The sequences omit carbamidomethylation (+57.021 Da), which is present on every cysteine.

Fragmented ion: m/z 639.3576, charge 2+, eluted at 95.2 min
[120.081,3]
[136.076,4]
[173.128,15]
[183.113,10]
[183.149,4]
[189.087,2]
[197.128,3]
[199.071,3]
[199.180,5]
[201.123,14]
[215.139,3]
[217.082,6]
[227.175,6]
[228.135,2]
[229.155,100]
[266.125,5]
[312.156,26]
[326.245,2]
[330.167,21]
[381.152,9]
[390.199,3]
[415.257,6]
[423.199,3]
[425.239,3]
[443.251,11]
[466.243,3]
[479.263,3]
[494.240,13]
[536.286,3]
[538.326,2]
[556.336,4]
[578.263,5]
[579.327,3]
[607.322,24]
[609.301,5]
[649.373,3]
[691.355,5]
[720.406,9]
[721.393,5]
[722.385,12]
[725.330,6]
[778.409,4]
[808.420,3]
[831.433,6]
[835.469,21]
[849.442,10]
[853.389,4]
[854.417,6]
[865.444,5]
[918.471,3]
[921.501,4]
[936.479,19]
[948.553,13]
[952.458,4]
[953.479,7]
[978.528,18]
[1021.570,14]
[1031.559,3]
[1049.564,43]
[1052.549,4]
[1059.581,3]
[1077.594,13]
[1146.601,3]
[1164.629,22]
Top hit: ISEILLDHGAPI
Match probability: 99%
Modifications: none; Calculated mass: 1276.7027 Da; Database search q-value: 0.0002; Protein: Ankyrin-1 (ANK1, P16157); Position in protein: 287-298; Organism: Homo sapiens; Stretches of unproven order: D7-H8, P11-I12
Peak annotations: 173.128 a2, 183.113 b2-18, 189.087 int SE-28, 199.071 int SE-18, 199.180 int IL-28, 201.123 b2, 217.082 int SE, 227.175 int IL, 229.155 y2, 266.125 int HGA, 312.156 b3-18, 330.167 b3, 381.152 int DHGA, 415.257 a4, 423.199 int LDHG, 425.239 b4-18, 443.251 b4, 479.263 int LLDH, 538.326 b5-18, 556.336 b5, 609.301 y6, 722.385 y7, 835.469 y8, 921.501 b8, 948.553 y9, 978.528 b9, 1021.570 a10, 1031.559 b10-18, 1049.564 b10, 1059.581 y10-18, 1077.594 y10, 1164.629 y11

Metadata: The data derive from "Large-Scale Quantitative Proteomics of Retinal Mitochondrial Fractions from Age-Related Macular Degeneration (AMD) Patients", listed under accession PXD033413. The sample was sourced from Homo sapiens. Sample conditions: material: retinal pigment epithelium, organelle-enriched fraction; clinical group: early AMD (Minnesota Grading System stage 2). Enzyme used for proteolysis: trypsin. The mass spectrometer used for acquisition was Orbitrap Fusion Lumos.